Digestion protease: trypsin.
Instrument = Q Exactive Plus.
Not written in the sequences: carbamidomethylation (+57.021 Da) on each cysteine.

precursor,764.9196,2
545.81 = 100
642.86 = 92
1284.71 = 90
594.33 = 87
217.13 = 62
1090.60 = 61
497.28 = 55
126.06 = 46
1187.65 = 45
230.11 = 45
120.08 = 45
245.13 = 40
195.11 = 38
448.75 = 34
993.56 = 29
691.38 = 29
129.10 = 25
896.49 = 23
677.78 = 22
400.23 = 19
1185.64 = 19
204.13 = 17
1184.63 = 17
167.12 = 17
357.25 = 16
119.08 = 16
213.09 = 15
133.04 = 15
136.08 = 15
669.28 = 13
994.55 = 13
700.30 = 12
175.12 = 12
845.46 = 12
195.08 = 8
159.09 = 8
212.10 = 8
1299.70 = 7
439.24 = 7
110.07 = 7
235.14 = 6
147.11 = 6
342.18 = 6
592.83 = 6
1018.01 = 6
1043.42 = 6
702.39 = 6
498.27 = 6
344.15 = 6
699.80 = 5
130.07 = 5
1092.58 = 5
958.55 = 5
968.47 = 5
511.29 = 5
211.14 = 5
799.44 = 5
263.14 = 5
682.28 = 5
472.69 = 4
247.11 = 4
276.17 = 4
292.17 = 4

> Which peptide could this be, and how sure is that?
1) FPPPPPPPPSVPFR - 0.99

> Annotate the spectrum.
120.08 imm. F; 167.12 int PP-CO; 175.12 y(1); 195.11 int PP; 217.13 a(2); 245.13 b(2); 292.17 int PPP; 342.18 b(3); 400.23 y(7)^2; 439.24 b(4); 448.75 y(8)^2; 497.28 y(9)^2; 545.81 y(10)^2; 594.33 y(11)^2; 642.86 y(12)^2; 691.38 y(13)^2; 702.39 y(6); 799.44 y(7); 896.49 y(8); 993.56 y(9); 1090.60 y(10); 1092.58 b(11)-H2O; 1187.65 y(11); 1284.71 y(12)